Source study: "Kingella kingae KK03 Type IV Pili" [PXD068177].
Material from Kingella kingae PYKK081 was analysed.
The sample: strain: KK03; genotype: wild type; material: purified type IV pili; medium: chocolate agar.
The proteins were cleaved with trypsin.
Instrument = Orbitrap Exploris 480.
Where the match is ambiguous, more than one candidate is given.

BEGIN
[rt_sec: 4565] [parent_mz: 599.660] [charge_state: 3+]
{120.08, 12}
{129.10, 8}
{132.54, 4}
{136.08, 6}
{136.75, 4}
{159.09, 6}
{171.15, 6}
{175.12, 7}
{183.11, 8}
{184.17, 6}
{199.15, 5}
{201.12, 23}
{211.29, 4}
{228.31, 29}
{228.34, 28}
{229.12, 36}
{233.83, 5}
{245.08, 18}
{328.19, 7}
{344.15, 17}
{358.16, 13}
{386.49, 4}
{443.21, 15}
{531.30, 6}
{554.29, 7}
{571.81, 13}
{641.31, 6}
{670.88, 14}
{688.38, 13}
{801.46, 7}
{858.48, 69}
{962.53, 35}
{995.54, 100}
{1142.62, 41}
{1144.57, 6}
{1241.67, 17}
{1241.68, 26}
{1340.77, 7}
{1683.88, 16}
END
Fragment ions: 175.12 (y1 +R), 688.38 (y6), 801.46 (y7 +L), 858.48 (y8 +G), 995.54 (y9 +H), 1142.62 (y10 +F), 571.81 (y10²⁺), 1241.67 (y11 +V), 670.88 (y12²⁺ +V), 1683.88 (y15 +DEV), 229.12 (b2 +ID), 358.16 (b3 +E), 201.12 (a2), 171.15 (VV-CO internal), 199.15 (VV internal), 245.08 (DE internal), 328.19 (EVV internal), 344.15 (DEV internal), 443.21 (DEVV internal), 120.08 (immonium F)
Call: IDEVVVFHGLSQANIR, firm, 99%
Modifications: none | Molecular formula: C80H129N23O24 | Calculated mass: 1795.9581 Da | Intensity explained: 69% | Bonds covered: 11 of 15 | Taxon: Kingella kingae | Measured neutral mass: 1795.958 Da | Stretches of unproven order: S11-I15